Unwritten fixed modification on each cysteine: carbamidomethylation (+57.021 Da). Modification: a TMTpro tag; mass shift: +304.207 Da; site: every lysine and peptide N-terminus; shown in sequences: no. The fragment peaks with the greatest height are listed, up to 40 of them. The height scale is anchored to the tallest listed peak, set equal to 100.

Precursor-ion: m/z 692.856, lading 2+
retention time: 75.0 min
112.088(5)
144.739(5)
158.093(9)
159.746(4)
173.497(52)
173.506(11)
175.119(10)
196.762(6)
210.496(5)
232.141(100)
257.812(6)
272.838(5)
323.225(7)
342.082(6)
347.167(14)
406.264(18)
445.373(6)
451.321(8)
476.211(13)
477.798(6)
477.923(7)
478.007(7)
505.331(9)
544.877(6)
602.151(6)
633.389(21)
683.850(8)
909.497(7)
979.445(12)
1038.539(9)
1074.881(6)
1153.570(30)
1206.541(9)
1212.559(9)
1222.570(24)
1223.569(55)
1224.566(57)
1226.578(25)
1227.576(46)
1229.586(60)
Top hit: TVQFEEN(+0.98)GR
Est. probability: 99%
Modifications: deamidation on N7; Share of listed intensity explained: 37%; Cleavages seen: 7 of 8; Source protein: T-complex protein 1 subunit gamma (Cct3, P80318); Position in protein: 182-190; Organism: Mus musculus; Neutral mass: 1383.697 Da; Order not fixed by the main ion series: F4-E5
Ions assigned:
112.088,imm(R-NH3)
158.093,y1-NH3
175.119,y1
232.141,y2
347.167,y3
406.264,b1
476.211,y4
505.331,b2
633.389,b3
683.850,parent-H2O++
909.497,b5
979.445,y8
1038.539,b6
1153.570,b7

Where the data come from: The sample comes from Mus musculus. Proteins were cut into peptides with trypsin. Fragment spectra were generated by HCD and measured on Orbitrap Fusion.